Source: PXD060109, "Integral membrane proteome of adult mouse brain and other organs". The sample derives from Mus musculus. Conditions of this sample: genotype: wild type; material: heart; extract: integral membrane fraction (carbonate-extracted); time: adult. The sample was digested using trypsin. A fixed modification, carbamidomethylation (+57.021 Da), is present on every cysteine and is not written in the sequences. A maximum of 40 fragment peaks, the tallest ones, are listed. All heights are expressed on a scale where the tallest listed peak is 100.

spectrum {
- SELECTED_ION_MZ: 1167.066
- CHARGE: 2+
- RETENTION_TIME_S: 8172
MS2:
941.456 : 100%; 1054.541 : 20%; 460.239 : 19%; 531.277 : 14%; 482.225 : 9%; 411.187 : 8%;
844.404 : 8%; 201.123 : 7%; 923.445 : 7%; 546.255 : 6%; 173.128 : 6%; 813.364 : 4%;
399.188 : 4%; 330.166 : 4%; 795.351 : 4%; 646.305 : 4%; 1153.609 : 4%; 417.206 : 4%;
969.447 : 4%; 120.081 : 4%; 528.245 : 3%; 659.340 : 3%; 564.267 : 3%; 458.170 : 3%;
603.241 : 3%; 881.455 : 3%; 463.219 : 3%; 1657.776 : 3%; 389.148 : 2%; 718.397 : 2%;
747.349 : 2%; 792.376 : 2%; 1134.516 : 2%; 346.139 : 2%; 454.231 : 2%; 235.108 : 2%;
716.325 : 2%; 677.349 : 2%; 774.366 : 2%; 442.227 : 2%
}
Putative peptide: SLESFLDCS[+27.9949]LVLPPTDAPSEK - fairly high
Molecular formula: C102H161N23O37S; Bonds covered: 13 of 20; Species: Mus musculus; Measured neutral mass: 2332.117 Da
Annotated peaks: 460.239 [y4], 531.277 [y5], 646.305 [y6], 747.349 [y7], 844.404 [y8], 941.456 [y9], 1054.541 [y10], 1153.609 [y11], 201.123 [b2], 330.166 [b3], 564.267 [b5], 677.349 [b6], 792.376 [b7], 442.227 [y4-H2O], 923.445 [y9-H2O], 399.188 [b4-H2O], 546.255 [b5-H2O], 659.340 [b6-H2O], 774.366 [b7-H2O], 173.128 [a2], 235.108 [internal SF], 389.148 [internal LDC], 411.187 [internal PPTD], 463.219 [internal SFLD], 482.225 [internal PPTDA], 120.081 [immonium F]